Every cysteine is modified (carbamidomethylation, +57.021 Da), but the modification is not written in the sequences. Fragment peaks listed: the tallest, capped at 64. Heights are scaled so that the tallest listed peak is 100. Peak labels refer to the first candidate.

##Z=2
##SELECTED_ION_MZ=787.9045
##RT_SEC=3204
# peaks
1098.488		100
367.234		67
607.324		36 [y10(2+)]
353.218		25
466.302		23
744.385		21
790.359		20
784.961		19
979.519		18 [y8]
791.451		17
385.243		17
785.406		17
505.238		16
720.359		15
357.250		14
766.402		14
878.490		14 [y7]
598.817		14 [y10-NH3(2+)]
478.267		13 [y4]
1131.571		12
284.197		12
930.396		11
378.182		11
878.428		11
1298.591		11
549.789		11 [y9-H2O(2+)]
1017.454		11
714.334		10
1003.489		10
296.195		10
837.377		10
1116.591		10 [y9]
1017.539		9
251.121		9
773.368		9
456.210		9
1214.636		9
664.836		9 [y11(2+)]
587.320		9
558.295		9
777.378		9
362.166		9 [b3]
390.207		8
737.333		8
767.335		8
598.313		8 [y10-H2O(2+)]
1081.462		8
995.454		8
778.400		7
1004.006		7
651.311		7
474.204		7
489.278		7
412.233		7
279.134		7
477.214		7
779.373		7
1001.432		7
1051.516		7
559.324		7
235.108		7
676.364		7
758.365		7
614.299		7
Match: VFDPHTITWSMLK - very strong, 99%
Mods: none
Elemental formula: C74H111N17O19S
Calculated monoisotopic mass: 1573.7963 Da
Precursor error: -1.2 ppm
Explained intensity: 16%
Backbone bonds with an ion: 6 of 12
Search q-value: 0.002
Precursor neutral mass: 1573.794 Da
Stretches of unproven order: V1-F2, I7-W9, S10-K13

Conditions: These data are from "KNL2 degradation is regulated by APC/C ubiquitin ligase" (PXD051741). This sample is of Arabidopsis thaliana origin. Sample conditions: extract: IgG bead affinity purification, in-gel tryptic digest. Cleaved with trypsin. Data acquired on maXis.